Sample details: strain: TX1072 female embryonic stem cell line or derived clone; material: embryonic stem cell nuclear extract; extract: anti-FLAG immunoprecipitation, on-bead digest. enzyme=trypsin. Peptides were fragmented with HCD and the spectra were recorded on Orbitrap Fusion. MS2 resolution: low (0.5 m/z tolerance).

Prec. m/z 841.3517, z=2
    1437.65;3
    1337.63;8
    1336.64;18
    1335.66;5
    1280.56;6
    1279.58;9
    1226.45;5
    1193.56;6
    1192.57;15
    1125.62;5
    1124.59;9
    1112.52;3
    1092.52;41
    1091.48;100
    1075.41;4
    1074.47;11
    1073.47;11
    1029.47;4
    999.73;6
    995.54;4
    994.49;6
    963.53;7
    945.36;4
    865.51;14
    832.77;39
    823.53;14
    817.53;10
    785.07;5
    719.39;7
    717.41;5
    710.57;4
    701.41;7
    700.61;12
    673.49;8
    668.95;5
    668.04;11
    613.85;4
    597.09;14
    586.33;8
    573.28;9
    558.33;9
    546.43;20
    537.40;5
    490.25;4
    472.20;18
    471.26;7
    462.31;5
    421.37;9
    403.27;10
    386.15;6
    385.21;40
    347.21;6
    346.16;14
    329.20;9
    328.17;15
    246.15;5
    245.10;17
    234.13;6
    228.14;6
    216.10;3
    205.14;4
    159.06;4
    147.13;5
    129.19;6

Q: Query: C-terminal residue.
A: Lysine, symbol K.

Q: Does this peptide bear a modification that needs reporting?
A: Yes, the peptide has acetylation on the N-terminus.

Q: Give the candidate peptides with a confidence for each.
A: [Acetyl]-AMTGSTPCSSMSNHTK
Certainty: 0.99

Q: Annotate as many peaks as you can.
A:
129.19 y1-H2O
147.13 y1
228.14 b2-NH3
245.10 b2
328.17 b3-H2O
346.16 b3
385.21 y3
403.27 b4
462.31 a5
472.20 b5-H2O
490.25 b5
546.43 y10++
573.28 b6-H2O
586.33 y5
597.09 y11++
717.41 y6
719.39 y14++
785.07 y15++
832.77 parent-H2O++
994.49 y9
995.54 y9 isotope
1073.47 y10-H2O
1074.47 y10-NH3
1075.41 y10-NH3 isotope
1091.48 y10
1092.52 y10 isotope
1192.57 y11
1193.56 y11 isotope
1279.58 y12
1336.64 y13
1337.63 y13 isotope
1437.65 y14

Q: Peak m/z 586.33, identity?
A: It is y5 at m/z 586.33: the last 5 residues (SNHTK), charge 1+.

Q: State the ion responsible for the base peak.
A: m/z 1091.48 is labelled y10, which refers to the last 10 residues (PCSSMSNHTK), charge 1+.